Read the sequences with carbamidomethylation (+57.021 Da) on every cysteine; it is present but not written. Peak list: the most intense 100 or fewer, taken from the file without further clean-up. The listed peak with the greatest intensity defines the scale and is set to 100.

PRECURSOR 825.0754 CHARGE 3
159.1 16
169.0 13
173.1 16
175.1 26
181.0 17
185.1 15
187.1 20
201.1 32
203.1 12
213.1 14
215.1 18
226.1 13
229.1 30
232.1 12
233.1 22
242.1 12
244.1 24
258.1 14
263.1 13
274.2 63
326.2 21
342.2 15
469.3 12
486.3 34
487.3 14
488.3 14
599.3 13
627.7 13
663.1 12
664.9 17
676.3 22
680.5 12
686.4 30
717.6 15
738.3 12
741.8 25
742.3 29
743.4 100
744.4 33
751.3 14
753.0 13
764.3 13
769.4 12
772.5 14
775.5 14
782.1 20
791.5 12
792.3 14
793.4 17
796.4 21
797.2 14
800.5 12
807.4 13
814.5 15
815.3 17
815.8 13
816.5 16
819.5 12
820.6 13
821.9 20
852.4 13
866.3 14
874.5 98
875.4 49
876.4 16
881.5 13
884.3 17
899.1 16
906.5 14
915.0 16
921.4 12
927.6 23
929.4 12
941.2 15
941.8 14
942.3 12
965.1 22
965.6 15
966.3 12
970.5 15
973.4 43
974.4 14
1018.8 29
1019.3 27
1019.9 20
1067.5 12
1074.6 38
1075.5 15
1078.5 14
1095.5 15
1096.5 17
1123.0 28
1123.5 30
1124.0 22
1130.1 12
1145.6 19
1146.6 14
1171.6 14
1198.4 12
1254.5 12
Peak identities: 175.1 = y(1) +R, 274.2 = y(2) +V, 486.3 = y(4) +PD, 686.4 = y(6) +SL, 743.4 = y(7) +G, 874.5 = y(8) +M, 973.4 = y(9) +V, 1074.6 = y(10) +T, 1145.6 = y(11) +A, 796.4 = y(15)++, 1123.5 = y(21)++, 1171.6 = y(22)++ +P, 229.1 = b(2) +MP, 326.2 = b(3) +P, 1096.5 = b(10), 664.9 = b(12)++ +TM, 800.5 = b(15)++ +ATV, 1078.5 = b(10)-H2O, 201.1 = a(2), 599.3 = y(5) or b(11)++, 487.3 = y(4) M+1, 744.4 = y(7) M+1, 875.4 = y(8) M+1, 974.4 = y(9) M+1, 1075.5 = y(10) M+1, 1146.6 = y(11) M+1
Leading candidate: MPPPTTKEDVTMATVMGSLPDVR, probability 0.99
Molecular formula: C105H177N27O35S3; Theoretical neutral mass: 2472.2063 Da; Precursor mass error: -0.8 ppm; Intensity explained: 41%; Bonds covered: 14 of 22; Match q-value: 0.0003; From protein: Polyunsaturated fatty acid lipoxygenase ALOX12 (ALOX12, P18054); Organism: Homo sapiens

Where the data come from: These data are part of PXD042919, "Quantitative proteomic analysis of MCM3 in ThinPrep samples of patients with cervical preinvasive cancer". The sample originates from Homo sapiens. Sample conditions: material: cervical cytology cells (ThinPrep liquid-based sample); method: Orbitrap Fusion, DDA. Proteolysis was carried out with trypsin. MS2 resolution: low (0.5 m/z tolerance).